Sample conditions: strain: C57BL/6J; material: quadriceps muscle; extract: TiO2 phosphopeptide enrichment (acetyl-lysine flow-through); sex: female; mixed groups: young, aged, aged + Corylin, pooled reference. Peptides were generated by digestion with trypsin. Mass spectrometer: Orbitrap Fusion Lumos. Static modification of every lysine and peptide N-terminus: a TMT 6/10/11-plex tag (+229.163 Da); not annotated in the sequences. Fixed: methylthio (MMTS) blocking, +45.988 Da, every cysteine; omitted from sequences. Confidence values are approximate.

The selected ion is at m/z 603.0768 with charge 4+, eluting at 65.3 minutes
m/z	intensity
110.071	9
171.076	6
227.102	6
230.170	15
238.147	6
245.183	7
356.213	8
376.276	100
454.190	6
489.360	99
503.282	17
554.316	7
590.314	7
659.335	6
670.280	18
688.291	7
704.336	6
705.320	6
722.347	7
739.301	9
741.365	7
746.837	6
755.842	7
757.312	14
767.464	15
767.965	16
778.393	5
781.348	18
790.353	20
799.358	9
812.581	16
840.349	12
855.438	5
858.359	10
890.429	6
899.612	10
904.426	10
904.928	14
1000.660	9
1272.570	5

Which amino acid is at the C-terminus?
Residue: lysine (K).

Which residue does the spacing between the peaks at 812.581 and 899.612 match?
Difference 87.031, in line with serine (S) (residue mass 87.032).

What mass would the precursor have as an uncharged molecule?
2408.278 Da [(m/z − 1.00728) × 4].

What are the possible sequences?
GS[Phospho]FSSTPELGHTSPLLLK [firm, 99%]

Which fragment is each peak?
376.276 -> y1; 489.360 -> y2; 245.183 -> y2(2+); 812.581 -> y5; 899.612 -> y6; 1000.660 -> y7; 767.464 -> y12(2+); 454.190 -> b2; 688.291 -> b4; 1272.570 -> b10; 705.320 -> b11(2+); 755.842 -> b12(2+); 799.358 -> b13(2+); 904.426 -> b15(2+); 356.213 -> b2-H3PO4; 503.282 -> b3-H3PO4; 590.314 -> b4-H3PO4; 670.280 -> b4-H2O; 757.312 -> b5-H2O; 778.393 -> b6-H3PO4; 858.359 -> b6-H2O; 746.837 -> b12-H2O(2+); 790.353 -> b13-H2O(2+); 855.438 -> b15-H3PO4(2+); 227.102 -> int PE; 110.071 -> immonium H; 230.170 -> whole tag; 767.965 -> y12(2+)+i; 904.928 -> b15(2+)+i

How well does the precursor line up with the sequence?
Against the calculated m/z of 603.0762, the error is +0.9 ppm.

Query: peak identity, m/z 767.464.
The ion observed at m/z 767.464 is y12(2+). It represents the last 12 residues (PELGHTSPLLLK), charge 2+.

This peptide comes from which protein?
Cardiomyopathy-associated protein 5 (Cmya5, E9QLJ0), residues 1018 to 1035.

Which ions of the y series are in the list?
y1, y2, y5, y6, y7 and y12.